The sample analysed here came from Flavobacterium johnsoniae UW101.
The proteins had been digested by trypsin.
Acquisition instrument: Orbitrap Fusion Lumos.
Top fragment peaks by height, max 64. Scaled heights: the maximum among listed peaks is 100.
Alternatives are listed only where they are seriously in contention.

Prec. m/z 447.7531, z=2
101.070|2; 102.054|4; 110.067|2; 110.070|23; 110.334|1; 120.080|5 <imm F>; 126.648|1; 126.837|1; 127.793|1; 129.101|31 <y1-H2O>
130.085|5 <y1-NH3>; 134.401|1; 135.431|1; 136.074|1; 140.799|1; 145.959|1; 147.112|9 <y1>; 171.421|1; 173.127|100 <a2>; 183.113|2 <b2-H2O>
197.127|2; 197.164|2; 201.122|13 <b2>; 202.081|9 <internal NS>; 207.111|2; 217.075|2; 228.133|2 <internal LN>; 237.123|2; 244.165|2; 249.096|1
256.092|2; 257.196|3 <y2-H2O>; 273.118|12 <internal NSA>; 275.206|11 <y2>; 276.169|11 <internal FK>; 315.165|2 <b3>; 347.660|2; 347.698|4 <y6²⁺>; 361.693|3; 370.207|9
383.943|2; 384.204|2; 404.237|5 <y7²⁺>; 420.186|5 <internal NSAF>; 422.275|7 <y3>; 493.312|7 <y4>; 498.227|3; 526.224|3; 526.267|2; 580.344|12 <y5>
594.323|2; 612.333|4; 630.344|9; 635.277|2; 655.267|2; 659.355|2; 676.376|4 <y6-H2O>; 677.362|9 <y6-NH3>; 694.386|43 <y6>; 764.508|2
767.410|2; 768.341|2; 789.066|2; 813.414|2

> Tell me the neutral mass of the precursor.
A neutral mass of 893.492 Da follows from (m/z − 1.00728) × 2.

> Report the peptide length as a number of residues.
8 residues in total.

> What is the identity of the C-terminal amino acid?
Lysine (K)

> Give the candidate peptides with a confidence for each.
SLNSAFKK
Estimated confidence: 99%

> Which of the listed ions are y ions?
y1, y2, y3, y4, y5, y6 and y7.